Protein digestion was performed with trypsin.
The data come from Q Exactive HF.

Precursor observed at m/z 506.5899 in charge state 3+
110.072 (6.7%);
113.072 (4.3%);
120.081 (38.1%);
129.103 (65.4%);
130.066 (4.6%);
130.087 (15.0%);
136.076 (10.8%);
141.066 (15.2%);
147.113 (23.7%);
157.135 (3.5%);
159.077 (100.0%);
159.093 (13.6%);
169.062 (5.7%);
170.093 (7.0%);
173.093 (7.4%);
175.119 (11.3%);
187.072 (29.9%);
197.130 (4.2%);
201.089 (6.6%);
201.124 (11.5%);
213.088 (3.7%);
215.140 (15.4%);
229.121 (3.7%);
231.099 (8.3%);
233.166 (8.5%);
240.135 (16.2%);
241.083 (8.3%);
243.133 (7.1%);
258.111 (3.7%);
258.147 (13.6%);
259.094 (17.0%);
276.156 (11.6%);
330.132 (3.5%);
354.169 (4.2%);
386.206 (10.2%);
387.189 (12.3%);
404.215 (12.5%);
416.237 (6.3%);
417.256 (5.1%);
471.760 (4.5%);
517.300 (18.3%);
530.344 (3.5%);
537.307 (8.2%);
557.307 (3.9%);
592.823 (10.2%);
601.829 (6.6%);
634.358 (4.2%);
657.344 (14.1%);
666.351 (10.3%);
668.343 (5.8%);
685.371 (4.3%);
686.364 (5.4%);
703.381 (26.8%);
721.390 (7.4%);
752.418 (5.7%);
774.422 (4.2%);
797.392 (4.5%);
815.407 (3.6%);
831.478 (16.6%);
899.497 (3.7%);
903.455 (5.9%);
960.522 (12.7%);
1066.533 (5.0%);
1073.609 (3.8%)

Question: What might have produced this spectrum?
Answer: DAEELEKWIQEK
P(correct): 99%

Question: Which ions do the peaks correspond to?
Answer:
147.113: y1
276.156: y2
404.215: y3
517.300: y4
703.381: y5
831.478: y6
416.237: y6(2+)
960.522: y7
1073.609: y8
537.307: y8(2+)
601.829: y9(2+)
666.351: y10(2+)
187.072: b2
129.103: y1-H2O
130.087: y1-NH3
258.147: y2-H2O
130.066: y2-NH3(2+)
386.206: y3-H2O
387.189: y3-NH3
685.371: y5-H2O
686.364: y5-NH3
471.760: y7-H2O(2+)
592.823: y9-H2O(2+)
657.344: y10-H2O(2+)
169.062: b2-H2O
159.077: a2
173.093: int(AE-CO)
201.089: int(AE)
215.140: int(EL-CO)
231.099: int(EE-CO)
241.083: int(EE-H2O)
243.133: int(EL)
258.111: int(QE)
259.094: int(EE)
330.132: int(AEE)
557.307: int(LEKW)
159.093: imm(W)

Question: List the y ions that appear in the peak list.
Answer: y1, y2, y3, y4, y5, y6, y7, y8, y9 and y10.

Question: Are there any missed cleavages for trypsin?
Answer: n = 1; after K7.

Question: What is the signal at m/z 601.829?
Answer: For m/z 601.829, the assignment is y9(2+): the last 9 residues (ELEKWIQEK), charge 2+.

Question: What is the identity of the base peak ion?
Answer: The annotation at m/z 159.077 is a2, which stands for the first 2 residues (DA), charge 1+, minus CO.